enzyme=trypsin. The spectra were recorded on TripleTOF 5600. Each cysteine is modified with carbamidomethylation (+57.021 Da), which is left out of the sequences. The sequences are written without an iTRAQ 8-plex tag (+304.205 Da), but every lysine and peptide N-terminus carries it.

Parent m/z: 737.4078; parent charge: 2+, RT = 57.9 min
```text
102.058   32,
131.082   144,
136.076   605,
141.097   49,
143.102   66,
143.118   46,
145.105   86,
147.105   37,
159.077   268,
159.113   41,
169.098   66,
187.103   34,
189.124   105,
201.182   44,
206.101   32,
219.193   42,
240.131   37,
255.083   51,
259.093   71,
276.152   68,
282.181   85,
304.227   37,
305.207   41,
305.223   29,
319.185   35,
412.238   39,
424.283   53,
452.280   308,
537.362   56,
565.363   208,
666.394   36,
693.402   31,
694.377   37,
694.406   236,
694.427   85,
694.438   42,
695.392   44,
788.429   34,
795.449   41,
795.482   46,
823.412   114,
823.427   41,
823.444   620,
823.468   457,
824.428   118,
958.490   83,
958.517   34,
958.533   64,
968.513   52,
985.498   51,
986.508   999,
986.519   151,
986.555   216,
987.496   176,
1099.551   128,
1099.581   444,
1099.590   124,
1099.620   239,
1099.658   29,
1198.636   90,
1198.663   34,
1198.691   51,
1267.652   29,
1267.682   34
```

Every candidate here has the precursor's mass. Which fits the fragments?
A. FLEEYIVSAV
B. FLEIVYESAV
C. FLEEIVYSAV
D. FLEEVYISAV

Choice A (FLEEYIVSAV). Count of matched b and y ions: 9 for A, 6 for B, 7 for C and 7 for D.

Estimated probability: 0.99
Assignments: 189.12 = y2 +AV | 276.15 = y3 +S | 452.28 = b1 +F | 565.36 = b2 +L | 694.41 = b3 +E | 823.44 = b4 +E | 986.51 = b5 +Y | 1099.59 = b6 +I | 1198.66 = b7 +V | 968.51 = b5-H2O | 1267.68 = b8-H2O | 424.28 = a1 | 537.36 = a2 | 795.45 = a4 | 958.52 = a5 | 131.08 = int. SA-CO | 159.08 = int. SA | 259.09 = int. EE | 136.08 = Y immonium